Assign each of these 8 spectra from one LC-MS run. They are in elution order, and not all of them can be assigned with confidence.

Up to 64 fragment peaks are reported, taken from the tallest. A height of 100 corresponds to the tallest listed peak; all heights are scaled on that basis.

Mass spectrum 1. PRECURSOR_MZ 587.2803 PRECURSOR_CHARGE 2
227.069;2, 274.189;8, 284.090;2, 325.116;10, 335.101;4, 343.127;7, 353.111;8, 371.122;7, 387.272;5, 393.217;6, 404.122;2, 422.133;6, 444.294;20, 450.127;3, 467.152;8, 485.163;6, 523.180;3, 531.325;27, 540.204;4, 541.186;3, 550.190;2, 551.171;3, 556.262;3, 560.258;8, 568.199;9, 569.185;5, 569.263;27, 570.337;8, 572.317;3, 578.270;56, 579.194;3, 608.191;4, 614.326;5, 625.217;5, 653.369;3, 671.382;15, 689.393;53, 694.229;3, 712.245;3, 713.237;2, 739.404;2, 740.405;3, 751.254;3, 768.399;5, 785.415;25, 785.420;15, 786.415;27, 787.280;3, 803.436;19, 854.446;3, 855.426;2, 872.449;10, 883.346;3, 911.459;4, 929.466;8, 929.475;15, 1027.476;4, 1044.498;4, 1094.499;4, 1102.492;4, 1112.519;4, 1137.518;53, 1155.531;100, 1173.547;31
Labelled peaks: 227.07: b2-H2O, 274.19: y2, 284.09: b3-H2O, 343.13: a4, 353.11: b4-H2O, 371.12: b4, 387.27: y3, 393.22: y8-H2O++, 444.29: y4, 467.15: b5-H2O, 485.16: b5, 531.33: y5, 568.20: b6-H2O, 569.19: b6-NH3, 570.34: y6-H2O, 578.27: precursor-H2O++, 625.22: b7-H2O, 671.38: y7-H2O, 689.39: y7, 712.25: b8-H2O, 713.24: b8-NH3, 785.42: y8-H2O, 786.42: y8-NH3, 787.28: b9, 803.44: y8, 854.45: y9-H2O, 855.43: y9-NH3, 872.45: y9, 883.35: b10-NH3, 911.46: y10-H2O, 929.48: y10, 1027.48: y11-NH3, 1044.50: y11, 1173.55: precursor
Sequence: EDGS(-h2o)NTGSGLVR, probable, 85%
Error: +3.3 ppm

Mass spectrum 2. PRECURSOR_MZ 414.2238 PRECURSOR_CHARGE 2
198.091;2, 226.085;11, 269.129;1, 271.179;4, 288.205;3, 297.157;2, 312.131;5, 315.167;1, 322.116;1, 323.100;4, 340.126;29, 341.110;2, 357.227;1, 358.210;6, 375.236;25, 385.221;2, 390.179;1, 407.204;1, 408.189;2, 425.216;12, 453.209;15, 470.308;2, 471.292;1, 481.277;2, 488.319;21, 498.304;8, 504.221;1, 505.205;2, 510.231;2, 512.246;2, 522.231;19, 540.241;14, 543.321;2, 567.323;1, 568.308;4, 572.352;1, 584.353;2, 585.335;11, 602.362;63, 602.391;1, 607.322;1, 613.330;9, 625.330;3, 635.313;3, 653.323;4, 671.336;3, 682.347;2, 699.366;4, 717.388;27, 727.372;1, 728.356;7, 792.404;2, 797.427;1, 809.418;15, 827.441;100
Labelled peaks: 198.09: a2, 226.09: b2, 271.18: y2-NH3, 288.21: y2, 297.16: internal-NIS-H2O, 312.13: a3, 315.17: internal-NIS, 322.12: b3-H2O, 323.10: b3-NH3, 340.13: b3, 357.23: y3-H2O, 358.21: y3-NH3, 375.24: y3, 425.22: a4, 453.21: b4, 470.31: y4-H2O, 471.29: y4-NH3, 488.32: y4, 512.25: a5, 522.23: b5-H2O, 540.24: b5, 584.35: y5-H2O, 585.34: y5-NH3, 602.36: y5, 625.33: a6, 635.31: b6-H2O, 653.32: b6, 682.35: y6-NH3, 699.37: y6, 827.44: precursor
Sequence: QD(-h2o)NISLR, probable, 85%
Error: +4.0 ppm

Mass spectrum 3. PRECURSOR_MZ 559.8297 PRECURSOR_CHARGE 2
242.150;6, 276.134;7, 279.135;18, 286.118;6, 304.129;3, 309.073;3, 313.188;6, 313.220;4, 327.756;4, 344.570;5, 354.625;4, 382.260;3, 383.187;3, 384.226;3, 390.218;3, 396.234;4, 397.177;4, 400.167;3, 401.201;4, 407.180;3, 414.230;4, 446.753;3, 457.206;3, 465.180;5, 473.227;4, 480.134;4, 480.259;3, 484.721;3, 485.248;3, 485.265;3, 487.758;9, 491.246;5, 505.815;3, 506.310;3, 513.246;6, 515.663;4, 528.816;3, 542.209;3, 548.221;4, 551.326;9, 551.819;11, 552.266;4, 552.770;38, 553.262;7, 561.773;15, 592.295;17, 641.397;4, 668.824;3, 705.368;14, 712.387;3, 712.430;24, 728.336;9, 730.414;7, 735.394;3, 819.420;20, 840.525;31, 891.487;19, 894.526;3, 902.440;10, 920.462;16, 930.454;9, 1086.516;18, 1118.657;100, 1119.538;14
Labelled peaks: 279.14: y2, 641.40: b6, 712.43: b7, 840.53: b8, 891.49: y8, 1118.66: precursor
Sequence: KVTAQLAKPY, unlikely, 30%

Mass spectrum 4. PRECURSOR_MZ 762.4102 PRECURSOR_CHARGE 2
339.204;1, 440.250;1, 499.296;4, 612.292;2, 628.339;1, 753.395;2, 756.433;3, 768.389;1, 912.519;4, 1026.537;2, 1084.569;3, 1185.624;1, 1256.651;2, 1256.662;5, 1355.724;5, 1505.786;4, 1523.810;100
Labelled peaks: 339.20: b4, 440.25: b5, 499.30: y4, 612.29: b7, 628.34: y5, 753.40: precursor-H2O++, 756.43: y6, 768.39: b9, 912.52: y8, 1084.57: y10, 1185.62: y11, 1256.66: y12, 1355.72: y13, 1523.81: precursor
Sequence: PAVATGDGVKEPLNR, confident, 99%
Error: -3.0 ppm
Peptide ends: one end was not made by the enzyme

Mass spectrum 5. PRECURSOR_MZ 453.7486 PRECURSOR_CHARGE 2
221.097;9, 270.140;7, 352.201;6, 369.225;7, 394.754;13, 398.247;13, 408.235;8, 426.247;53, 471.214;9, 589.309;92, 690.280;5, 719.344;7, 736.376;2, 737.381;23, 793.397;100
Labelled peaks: 352.20: y3-NH3, 369.23: y3, 408.24: y4-H2O, 426.25: y4, 589.31: y5, 719.34: y6-NH3, 736.38: y6, 793.40: y7
Sequence: IGFYGPPR, probable, 90%
Error: +7.4 ppm
Peptide ends: one end was not made by the enzyme

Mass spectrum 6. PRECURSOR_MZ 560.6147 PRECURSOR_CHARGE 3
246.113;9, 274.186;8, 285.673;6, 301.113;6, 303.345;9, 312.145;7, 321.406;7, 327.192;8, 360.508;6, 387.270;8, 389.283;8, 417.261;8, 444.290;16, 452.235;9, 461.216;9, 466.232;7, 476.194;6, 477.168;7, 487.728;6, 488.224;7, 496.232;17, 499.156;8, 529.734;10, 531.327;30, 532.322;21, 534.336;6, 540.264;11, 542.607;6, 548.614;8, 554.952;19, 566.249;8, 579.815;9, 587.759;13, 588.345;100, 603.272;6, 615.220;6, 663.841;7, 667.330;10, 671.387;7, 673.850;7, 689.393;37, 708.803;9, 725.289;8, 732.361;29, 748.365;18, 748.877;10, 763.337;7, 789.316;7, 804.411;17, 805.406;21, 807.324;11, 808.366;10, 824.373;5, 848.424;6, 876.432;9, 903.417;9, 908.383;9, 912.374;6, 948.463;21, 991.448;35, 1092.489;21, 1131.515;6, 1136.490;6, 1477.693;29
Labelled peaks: 274.19: y2, 285.67: y6-H2O++, 387.27: y3, 417.26: internal-LFR, 444.29: y4, 466.23: y10-NH3++, 496.23: b9++, 531.33: y5, 554.95: precursor-NH3+++, 566.25: b11-H2O++, 587.76: y12-H2O++, 588.35: y6, 671.39: y7-H2O, 689.39: y7, 732.36: b6, 748.37: y14++, 804.41: y8, 848.42: a8, 876.43: b8, 948.46: y10, 991.45: b9, 1092.49: b10, 1131.52: b11-H2O, 1477.69: y14-H2O
Sequence: ALFREDGSN(deam)TGSGLVR, confident, 99%
Error: -3.1 ppm

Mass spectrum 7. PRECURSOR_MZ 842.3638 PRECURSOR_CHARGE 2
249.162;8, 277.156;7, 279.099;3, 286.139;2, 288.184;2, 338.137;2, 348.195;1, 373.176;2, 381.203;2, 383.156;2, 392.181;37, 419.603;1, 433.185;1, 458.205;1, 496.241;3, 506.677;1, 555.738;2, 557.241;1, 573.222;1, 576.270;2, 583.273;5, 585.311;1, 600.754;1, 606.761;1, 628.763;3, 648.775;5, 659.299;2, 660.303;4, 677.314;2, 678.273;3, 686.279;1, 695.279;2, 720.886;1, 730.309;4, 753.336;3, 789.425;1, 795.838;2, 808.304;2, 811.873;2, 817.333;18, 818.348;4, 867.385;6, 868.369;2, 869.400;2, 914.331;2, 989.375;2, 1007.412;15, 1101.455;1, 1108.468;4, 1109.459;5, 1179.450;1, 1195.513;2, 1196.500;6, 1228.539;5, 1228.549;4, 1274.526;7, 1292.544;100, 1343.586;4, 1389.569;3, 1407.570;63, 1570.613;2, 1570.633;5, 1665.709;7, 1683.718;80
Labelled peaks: 249.16: a2, 277.16: b2, 279.10: internal-YD, 286.14: internal-PST, 392.18: b3, 496.24: y4, 576.27: b5, 583.27: y5, 659.30: b6-H2O, 677.31: b6, 695.28: y12-H2O++, 730.31: y6, 753.34: y7-CH4SO, 817.33: y7, 867.39: b7, 1007.41: y8, 1101.46: b9, 1108.47: y9, 1228.55: y11-CH4SO, 1274.53: y11-H2O, 1292.54: y11, 1389.57: y12-H2O, 1407.57: y12, 1570.63: y13, 1683.72: precursor
Sequence: LYDPSTW(kyn)SM(ox)SDYAK, probable, 90%
Error: -0.2 ppm

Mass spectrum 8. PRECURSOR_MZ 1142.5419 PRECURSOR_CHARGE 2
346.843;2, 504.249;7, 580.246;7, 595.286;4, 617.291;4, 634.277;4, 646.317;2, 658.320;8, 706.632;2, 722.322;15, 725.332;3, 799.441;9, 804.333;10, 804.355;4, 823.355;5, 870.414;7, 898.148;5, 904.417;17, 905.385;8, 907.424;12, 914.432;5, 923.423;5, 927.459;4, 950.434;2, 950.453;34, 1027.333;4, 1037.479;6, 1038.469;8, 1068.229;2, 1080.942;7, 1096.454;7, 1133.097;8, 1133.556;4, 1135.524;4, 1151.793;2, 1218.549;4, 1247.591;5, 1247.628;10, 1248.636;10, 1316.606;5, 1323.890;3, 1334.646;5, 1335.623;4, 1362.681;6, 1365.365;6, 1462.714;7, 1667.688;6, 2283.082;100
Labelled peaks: 504.25: internal-PASTF, 722.32: b6, 823.36: b7, 904.42: b8-H2O, 927.46: y17++, 950.45: y9, 1037.48: b9, 1133.56: precursor-H2O++, 1247.63: y12, 1248.64: y12 isotope, 1316.61: b12-H2O, 1334.65: b12, 1362.68: y13
Sequence: GEMLQYTVN(deam)PSIPASTFNADK, probable, 85%
Error: -1.6 ppm

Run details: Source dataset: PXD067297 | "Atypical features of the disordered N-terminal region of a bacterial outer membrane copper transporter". Sample from Caulobacter vibrioides NA1000. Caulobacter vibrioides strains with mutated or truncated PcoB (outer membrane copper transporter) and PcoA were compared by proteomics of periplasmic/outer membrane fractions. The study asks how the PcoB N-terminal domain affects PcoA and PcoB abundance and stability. Proteolysis: trypsin. MS instrument: timsTOF Pro.